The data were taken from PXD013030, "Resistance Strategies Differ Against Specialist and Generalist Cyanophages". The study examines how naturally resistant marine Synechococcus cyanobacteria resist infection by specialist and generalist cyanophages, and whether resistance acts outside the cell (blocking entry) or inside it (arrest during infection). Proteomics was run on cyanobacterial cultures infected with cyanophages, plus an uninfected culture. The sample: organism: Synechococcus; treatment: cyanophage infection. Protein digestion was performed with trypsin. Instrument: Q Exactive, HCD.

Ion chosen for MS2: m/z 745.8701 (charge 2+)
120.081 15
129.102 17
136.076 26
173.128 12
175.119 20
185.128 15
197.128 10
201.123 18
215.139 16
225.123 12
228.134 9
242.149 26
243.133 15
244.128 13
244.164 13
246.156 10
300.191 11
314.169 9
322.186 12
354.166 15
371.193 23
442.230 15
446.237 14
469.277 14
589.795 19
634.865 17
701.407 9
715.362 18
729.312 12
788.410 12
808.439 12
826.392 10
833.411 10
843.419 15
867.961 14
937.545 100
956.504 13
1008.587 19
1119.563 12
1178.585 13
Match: ELQ[+0.9840]YLQGAVDEPK
Confidence: highly likely
Could also be: ELQYLQGAVDEPK selected as M+1 [less likely]
Modified residues: deamidation on Q3
Calculated monoisotopic mass: 1489.7300 Da
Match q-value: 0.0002
Order not shown by the fragments: E1-L2, A8-E11, P12-K13
Peak identities (top candidate): 244.164 [y2]; 715.362 [y7]; 843.419 [y8]; 956.504 [y9]; 1119.563 [y10]; 243.133 [b2]; 833.411 [b7]; 129.102 [y1-H2O]; 826.392 [y8-NH3]; 225.123 [b2-H2O]; 354.166 [b3-H2O]; 215.139 [a2]; 228.134 [GAV internal]; 136.076 [imm(Y)]